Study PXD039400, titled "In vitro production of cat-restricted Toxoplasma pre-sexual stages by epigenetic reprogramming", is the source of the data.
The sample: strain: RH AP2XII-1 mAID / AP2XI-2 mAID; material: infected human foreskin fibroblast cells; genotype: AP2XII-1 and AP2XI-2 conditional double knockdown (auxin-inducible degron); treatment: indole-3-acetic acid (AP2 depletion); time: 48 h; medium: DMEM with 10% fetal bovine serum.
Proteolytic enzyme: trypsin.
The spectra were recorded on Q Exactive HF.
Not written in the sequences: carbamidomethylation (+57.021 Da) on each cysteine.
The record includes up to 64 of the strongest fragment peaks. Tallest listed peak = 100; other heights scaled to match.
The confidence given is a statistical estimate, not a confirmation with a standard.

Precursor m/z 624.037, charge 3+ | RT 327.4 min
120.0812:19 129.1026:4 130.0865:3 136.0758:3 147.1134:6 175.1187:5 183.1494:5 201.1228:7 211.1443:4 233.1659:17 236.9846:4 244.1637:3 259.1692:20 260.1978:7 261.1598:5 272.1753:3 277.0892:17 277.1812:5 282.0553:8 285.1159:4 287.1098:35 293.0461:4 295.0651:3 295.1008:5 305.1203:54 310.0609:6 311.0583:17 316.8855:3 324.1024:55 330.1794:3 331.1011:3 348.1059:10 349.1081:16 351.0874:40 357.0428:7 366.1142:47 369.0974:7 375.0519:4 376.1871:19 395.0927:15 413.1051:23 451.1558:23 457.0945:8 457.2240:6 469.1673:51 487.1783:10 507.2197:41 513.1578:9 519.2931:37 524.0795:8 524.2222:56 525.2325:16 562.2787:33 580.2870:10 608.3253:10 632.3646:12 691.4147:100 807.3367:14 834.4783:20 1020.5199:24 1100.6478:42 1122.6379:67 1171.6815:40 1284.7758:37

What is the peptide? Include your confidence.
1. FLDLPLATMRPLLELK - 99%

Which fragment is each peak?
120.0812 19 Imm-F
129.1026 4 y1-H2O
130.0865 3 y1-NH3
136.0758 3 ?
147.1134 6 y1
175.1187 5 ?
183.1494 5 ?
201.1228 7 ?
211.1443 4 ?
233.1659 17 a2
236.9846 4 ?
244.1637 3 ?
259.1692 20 ?
260.1978 7 y2
261.1598 5 b2
272.1753 3 ?
277.0892 17 ?
277.1812 5 ?
282.0553 8 ?
285.1159 4 ?
287.1098 35 ?
293.0461 4 ?
295.0651 3 ?
295.1008 5 ?
305.1203 54 ?
310.0609 6 ?
311.0583 17 ?
316.8855 3 ?
324.1024 55 ?
330.1794 3 ?
331.1011 3 ?
348.1059 10 ?
349.1081 16 ?
351.0874 40 ?
357.0428 7 ?
366.1142 47 ?
369.0974 7 ?
375.0519 4 ?
376.1871 19 b3
395.0927 15 ?
413.1051 23 ?
451.1558 23 ?
457.0945 8 ?
457.2240 6 ?
469.1673 51 ?
487.1783 10 ?
507.2197 41 ?
513.1578 9 ?
519.2931 37 ?
524.0795 8 ?
524.2222 56 ?
525.2325 16 ?
562.2787 33 ?
580.2870 10 ?
608.3253 10 ?
632.3646 12 ?
691.4147 100 y12 2+
807.3367 14 ?
834.4783 20 ?
1020.5199 24 ?
1100.6478 42 y9
1122.6379 67 ?
1171.6815 40 y10
1284.7758 37 y11

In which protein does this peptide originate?
Ubiquitin carboxyl-terminal hydrolase family 2 protein (BN1205_083190, V4ZIR0, Toxoplasma gondii), residues 1021 to 1036.

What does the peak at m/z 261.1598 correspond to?
Ion: b2. m/z: 261.1598. Corresponds to the first 2 residues (FL), charge 1+.